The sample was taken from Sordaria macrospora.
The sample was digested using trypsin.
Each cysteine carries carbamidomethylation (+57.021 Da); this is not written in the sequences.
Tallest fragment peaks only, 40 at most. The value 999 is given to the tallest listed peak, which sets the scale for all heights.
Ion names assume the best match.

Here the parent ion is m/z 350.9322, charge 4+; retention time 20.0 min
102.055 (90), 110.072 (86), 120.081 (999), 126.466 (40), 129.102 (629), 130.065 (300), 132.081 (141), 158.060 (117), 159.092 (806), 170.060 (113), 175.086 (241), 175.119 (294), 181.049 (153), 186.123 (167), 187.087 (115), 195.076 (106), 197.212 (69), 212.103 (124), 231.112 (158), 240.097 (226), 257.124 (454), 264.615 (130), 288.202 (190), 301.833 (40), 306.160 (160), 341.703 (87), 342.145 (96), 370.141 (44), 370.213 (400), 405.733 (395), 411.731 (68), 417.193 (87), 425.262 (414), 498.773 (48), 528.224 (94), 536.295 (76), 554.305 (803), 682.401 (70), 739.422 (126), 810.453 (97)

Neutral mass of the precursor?
The calculation (m/z − 1.00728) × 4 returns 1399.700 Da.

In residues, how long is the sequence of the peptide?
The peptide is 11 residues long.

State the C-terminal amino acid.
Arginine [R].

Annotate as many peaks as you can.
| m/z | ion |
|---|---|
| 102.055 | a1 |
| 110.072 | Imm-H |
| 120.081 | Imm-F |
| 159.092 | Imm-W |
| 175.119 | y1 |
| 186.123 | internal GK |
| 240.097 | b2-H2O |
| 288.202 | y2 |
| 341.703 | y5++ |
| 370.213 | y6++ |
| 405.733 | y7++ |
| 425.262 | y3 |
| 498.773 | y8++ |
| 536.295 | y4-H2O |
| 554.305 | y4 |
| 682.401 | y5 |
| 739.422 | y6 |
| 810.453 | y7 |

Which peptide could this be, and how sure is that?
* EQFWAGKEHIR [99%]